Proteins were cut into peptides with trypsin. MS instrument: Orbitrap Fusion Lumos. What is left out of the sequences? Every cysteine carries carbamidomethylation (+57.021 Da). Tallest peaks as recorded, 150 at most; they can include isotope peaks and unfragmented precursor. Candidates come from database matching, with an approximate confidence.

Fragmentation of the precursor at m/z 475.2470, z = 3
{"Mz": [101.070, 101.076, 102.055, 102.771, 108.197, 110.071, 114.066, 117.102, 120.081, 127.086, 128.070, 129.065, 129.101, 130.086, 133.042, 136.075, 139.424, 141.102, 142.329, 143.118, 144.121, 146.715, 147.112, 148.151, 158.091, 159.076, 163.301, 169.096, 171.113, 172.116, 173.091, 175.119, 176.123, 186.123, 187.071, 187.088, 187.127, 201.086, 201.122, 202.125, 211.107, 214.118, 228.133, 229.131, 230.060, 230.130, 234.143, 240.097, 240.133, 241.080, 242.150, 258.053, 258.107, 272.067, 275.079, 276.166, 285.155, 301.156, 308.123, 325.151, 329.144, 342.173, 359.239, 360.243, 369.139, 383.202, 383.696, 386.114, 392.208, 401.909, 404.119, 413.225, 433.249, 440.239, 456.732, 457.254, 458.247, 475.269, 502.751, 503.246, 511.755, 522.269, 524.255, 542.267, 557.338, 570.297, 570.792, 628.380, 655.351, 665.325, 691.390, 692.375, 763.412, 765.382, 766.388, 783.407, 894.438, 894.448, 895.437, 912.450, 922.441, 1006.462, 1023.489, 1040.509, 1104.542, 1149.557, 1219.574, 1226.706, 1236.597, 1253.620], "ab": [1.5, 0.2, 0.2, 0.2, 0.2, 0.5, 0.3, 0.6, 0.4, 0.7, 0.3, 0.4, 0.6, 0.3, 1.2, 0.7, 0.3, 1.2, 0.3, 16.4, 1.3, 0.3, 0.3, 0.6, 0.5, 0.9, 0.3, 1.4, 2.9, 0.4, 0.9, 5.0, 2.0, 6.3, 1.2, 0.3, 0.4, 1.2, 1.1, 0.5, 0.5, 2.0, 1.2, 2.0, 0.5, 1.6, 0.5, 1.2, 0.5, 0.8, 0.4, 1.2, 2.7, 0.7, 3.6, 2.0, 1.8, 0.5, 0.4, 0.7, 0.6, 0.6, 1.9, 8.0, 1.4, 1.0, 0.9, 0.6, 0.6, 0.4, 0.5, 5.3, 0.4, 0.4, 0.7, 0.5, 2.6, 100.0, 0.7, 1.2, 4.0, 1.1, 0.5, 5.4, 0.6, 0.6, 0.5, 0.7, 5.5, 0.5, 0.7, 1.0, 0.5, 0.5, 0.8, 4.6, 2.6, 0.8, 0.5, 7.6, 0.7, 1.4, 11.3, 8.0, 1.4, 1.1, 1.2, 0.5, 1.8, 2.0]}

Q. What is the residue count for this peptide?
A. Length: 12 residues.

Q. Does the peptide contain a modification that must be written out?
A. None to report.

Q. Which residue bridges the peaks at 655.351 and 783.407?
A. The residue matching the gap of 128.056 is glutamine (Q), residue mass 128.059.

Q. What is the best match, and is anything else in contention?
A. GLNVQEQLEHTR
Certainty: confident, 99%
Not ruled out: nothing close

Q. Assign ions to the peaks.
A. 175.119 y1+ +R; 276.166 y2+ +T; 413.225 y3+ +H; 542.267 y4+ +E; 655.351 y5+ +L; 783.407 y6+ +Q; 392.208 y6++; 912.450 y7+ +E; 456.732 y7++; 1040.509 y8+ +Q; 570.297 y9++ +V; 1253.620 y10+ +N; 171.113 b2+ +GL; 285.155 b3+ +N; 158.091 y1-NH3+; 524.255 y4-H2O+; 766.388 y6-NH3+; 383.202 y6-H2O++; 383.696 y6-NH3++; 894.438 y7-H2O+; 1023.489 y8-NH3+; 511.755 y8-H2O++; 1236.597 y10-NH3+; 143.118 a2+; 186.123 NV-CO internal; 214.118 NV internal; 228.133 LN internal; 240.097 QE-H2O internal; 242.150 QL internal; 258.107 QE internal; 101.070 immonium Q; 102.055 immonium E; 110.071 immonium H; 144.121 a2+ 13C; 172.116 b2+ 13C; 187.127 NV-CO internal 13C; 895.437 y7-H2O+ 13C